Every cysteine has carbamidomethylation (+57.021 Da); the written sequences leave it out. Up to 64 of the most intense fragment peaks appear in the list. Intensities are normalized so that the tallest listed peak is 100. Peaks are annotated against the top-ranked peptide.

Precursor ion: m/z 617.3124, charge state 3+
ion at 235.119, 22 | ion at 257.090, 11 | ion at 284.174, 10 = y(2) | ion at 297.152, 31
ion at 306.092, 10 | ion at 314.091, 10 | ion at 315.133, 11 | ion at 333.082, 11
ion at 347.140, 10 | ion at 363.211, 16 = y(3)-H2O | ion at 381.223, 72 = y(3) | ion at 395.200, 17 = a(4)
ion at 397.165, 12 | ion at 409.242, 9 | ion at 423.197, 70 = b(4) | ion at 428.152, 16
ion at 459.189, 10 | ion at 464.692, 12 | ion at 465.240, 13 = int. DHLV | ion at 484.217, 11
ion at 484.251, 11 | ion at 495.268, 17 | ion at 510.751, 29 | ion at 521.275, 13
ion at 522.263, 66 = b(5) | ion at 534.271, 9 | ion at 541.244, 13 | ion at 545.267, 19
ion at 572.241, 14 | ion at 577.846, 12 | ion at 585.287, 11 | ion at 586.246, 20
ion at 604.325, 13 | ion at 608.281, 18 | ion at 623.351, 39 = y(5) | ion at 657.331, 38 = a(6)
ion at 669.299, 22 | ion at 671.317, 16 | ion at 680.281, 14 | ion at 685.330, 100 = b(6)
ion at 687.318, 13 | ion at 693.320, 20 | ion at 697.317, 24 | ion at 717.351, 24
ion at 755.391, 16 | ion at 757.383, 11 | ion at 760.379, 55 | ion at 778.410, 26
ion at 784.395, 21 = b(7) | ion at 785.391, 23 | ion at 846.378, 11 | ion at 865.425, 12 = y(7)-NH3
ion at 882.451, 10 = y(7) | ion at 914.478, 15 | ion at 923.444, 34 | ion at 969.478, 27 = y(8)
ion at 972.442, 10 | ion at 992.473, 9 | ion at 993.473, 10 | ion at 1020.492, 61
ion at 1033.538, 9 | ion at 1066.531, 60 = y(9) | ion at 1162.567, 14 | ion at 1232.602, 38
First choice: GDHLVYVPSQMLEPHK (confident)
Modified residues: none
Chemical formula: C83H128N22O24S
Monoisotopic mass: 1848.9193 Da
Precursor error: -2.1 ppm
Intensity explained: 40%
Cleavages seen: 9 of 15
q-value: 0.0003
Measured neutral mass: 1848.915 Da
Order not shown by the fragments: G1-L4, Q10-M11, L12-E13, H15-K16

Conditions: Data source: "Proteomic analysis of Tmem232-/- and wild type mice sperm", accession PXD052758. Sample from Mus musculus. Sample details: material: sperm from caudal epididymis; time: 8 weeks old; multiplexed genotypes: Tmem232 knockout and wild type. The enzyme used for digestion was trypsin. The instrument in this experiment was timsTOF Pro. Multiply charged fragments may be listed at their singly charged m/z, since the data were charge-deconvoluted.